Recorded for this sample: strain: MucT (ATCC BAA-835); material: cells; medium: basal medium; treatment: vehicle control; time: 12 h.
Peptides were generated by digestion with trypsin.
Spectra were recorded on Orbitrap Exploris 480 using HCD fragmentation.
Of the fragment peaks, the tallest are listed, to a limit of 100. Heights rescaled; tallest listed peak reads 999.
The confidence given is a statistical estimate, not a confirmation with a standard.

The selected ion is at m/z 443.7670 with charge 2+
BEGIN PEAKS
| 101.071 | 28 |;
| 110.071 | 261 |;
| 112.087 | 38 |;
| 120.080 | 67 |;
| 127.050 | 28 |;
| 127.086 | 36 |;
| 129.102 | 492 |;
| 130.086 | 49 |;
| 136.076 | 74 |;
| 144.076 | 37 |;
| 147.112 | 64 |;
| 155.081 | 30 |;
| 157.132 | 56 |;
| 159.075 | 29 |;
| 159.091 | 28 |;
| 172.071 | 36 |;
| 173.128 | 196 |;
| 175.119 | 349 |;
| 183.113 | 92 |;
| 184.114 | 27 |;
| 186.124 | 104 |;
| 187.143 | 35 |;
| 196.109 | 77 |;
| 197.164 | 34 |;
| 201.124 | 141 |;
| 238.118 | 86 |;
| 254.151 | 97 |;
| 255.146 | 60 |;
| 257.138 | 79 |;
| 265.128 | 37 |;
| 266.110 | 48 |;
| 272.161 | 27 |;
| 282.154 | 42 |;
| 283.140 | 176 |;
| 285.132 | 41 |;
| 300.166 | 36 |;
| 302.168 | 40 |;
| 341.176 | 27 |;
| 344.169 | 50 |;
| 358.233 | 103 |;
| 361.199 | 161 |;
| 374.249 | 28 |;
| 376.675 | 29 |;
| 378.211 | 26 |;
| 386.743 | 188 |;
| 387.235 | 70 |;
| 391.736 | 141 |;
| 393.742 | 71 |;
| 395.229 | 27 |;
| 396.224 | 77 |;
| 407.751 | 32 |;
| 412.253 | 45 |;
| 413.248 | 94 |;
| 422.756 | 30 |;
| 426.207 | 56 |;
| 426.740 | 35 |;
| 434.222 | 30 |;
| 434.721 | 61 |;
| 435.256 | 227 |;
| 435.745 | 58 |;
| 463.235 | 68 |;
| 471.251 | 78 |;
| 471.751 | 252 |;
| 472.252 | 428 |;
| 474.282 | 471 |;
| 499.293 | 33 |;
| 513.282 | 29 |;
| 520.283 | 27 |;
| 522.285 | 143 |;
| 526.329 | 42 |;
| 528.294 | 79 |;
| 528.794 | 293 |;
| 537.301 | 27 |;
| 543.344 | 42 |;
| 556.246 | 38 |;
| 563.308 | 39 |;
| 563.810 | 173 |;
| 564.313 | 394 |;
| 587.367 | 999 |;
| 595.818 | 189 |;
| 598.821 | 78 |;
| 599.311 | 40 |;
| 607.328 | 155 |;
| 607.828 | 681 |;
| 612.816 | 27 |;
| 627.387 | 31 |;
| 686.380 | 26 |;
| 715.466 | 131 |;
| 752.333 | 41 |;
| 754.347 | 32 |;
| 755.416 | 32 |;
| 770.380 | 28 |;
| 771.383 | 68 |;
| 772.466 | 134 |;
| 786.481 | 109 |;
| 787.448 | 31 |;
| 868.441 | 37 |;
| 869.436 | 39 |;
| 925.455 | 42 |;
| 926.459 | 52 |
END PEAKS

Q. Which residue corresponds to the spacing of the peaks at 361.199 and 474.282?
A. gap=113.083; residue=leucine or isoleucine (L/I); residue mass=113.084

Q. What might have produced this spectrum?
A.
1. NGKLIWR (confidence 99%)

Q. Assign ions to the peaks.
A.
ion	m/z
immonium R-NH3	112.087
a2	144.076
immonium W	159.091
b2	172.071
y1	175.119
b3-H2O	282.154
b3-NH3	283.140
b3	300.166
y2-NH3	344.169
y5++	358.233
y2	361.199
y6++	386.743
b4-NH3	396.224
b4	413.248
parent-NH3++	435.256
y3	474.282
b5	526.329
y4	587.367
y5	715.466